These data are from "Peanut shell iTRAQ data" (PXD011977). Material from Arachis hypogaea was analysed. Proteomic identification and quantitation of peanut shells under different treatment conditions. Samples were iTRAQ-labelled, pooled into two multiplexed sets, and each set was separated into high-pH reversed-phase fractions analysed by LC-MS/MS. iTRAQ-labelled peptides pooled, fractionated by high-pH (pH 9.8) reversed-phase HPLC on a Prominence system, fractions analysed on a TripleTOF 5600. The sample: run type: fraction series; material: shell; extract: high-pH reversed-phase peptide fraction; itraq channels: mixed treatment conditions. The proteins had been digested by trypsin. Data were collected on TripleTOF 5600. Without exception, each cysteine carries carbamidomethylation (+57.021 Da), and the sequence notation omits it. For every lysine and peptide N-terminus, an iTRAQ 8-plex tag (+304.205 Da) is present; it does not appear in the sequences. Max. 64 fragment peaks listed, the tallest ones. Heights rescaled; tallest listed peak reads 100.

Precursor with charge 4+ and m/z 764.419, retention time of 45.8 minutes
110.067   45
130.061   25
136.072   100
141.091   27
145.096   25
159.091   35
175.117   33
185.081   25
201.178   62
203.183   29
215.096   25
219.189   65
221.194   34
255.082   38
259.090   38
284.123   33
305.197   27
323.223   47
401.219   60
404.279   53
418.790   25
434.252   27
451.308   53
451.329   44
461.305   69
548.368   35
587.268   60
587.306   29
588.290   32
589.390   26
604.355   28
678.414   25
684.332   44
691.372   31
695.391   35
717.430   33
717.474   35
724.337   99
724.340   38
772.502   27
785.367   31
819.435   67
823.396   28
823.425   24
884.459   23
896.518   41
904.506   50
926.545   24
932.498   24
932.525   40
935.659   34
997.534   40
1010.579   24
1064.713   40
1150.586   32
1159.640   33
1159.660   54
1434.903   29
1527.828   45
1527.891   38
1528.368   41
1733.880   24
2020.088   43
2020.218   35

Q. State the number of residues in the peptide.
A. Its length is 21 residues.

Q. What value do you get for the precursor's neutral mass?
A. Applying (m/z − 1.00728) × 4 yields 3053.647 Da.

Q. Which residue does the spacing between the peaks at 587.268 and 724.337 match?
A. A difference of 137.069 is observed; it matches histidine (H), residue mass 137.059.

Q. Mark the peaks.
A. 175.12 y1, 401.22 y3, 587.27 y5, 724.34 y6, 823.40 y7, 1150.59 y10, 418.79 b2(2+), 935.66 b3, 1064.71 b4, 589.39 b5(2+), 1434.90 b7, 896.52 b10(2+), 1010.58 b12(2+), 284.12 int(GEP)

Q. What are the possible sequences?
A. KVVELQEELDIDVLVHGEPER (confidence 98%)

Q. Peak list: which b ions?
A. b2, b3, b4, b5, b7, b10 and b12.

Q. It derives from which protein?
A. 5-methyltetrahydropteroyltriglutamate--homocysteine S-methyltransferase (Ahy_B10g106140, A0A444X9V2), residues 525 to 545 (other genes whose proteins hold it: 3).

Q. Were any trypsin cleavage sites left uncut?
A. missed=1; after K1.